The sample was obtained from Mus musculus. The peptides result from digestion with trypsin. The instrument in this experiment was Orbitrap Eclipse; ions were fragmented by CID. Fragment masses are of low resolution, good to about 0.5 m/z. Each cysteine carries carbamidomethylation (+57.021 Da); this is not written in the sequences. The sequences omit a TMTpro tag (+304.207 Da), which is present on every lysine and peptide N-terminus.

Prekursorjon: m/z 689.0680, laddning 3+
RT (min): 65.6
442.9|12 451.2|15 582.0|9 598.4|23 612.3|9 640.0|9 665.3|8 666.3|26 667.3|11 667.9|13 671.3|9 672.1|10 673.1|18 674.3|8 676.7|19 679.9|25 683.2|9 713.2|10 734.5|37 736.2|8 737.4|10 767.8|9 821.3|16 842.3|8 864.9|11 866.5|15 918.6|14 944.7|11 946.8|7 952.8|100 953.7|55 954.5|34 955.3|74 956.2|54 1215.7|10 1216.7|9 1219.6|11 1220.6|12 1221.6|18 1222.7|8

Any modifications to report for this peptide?
The answer is no.

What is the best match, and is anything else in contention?
KFPNQEDFK (confident)

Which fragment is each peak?
734.5 is b7++, 598.4 is y2, 676.7 is b6++, 866.5 is b2-H2O, 451.2 is y1, 667.9 is b6-H2O++, 442.9 is b2++, 713.2 is y3, 737.4 is b1, 612.3 is b5++, 683.2 is precursor-H2O+++, 665.3 is y8++, 842.3 is y4

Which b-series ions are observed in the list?
b1, b2, b5, b6 and b7.

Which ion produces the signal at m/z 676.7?
The peak at m/z 676.7 is b6++: the first 6 residues (KFPNQE), charge 2+.

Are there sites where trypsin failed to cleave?
1, located after K1.